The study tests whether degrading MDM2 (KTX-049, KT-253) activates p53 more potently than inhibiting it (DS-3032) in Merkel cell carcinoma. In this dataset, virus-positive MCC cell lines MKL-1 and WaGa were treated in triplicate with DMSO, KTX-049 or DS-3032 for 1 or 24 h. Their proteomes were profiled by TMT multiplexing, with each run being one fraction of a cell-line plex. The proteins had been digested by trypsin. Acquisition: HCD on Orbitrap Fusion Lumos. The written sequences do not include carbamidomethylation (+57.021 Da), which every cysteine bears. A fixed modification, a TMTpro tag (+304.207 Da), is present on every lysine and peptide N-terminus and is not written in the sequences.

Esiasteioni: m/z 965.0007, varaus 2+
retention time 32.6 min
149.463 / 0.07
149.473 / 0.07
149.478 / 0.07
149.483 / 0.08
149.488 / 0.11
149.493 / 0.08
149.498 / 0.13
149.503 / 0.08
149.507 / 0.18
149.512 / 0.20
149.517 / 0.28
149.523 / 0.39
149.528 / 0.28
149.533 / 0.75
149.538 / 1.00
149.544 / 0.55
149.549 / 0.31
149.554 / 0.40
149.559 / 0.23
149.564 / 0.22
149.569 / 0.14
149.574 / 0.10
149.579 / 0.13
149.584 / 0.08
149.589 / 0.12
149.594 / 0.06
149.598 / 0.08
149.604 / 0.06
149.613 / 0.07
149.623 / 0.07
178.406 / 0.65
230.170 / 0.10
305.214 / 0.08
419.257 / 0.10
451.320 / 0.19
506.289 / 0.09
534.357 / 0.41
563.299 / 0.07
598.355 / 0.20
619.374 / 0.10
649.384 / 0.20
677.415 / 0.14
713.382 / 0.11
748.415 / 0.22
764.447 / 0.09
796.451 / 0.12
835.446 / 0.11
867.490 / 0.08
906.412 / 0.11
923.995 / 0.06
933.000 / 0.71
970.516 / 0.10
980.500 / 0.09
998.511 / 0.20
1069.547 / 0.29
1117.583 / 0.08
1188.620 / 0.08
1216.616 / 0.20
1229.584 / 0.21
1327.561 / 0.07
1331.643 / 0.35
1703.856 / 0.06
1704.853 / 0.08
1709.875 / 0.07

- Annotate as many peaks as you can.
  933.000 is prec-CH4SO++, 534.357 is y2-CH4SO+, 1331.643 is b9+, 1069.547 is b7+, 748.415 is b4+, 1216.616 is b8+, 598.355 is y2+, 649.384 is y3-CH4SO+, 998.511 is b6+, 451.320 is y1+, 796.451 is y4-CH4SO+, 835.446 is b5+, 713.382 is y3+, 419.257 is b1+, 619.374 is b3+, 970.516 is a6+, 506.289 is b2+, 980.500 is b6-H2O+, 1117.583 is y7-CH4SO+, 867.490 is y5-CH4SO+, 305.214 is intact tag, 1188.620 is a8+

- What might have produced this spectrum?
  NSLESYAFN[+0.9840]M[+15.9949]K (prob. 99%)

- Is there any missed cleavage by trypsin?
  The peptide contains none.

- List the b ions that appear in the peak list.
  b1, b2, b3, b4, b5, b6, b7, b8 and b9.

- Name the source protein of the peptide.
  Heat shock cognate 71 kDa protein (HSPA8, P11142), residues 540 to 550.

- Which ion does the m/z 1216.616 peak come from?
  The peak at m/z 1216.616 is the ion b8+, which here means the first 8 residues (NSLESYAF), charge 1+.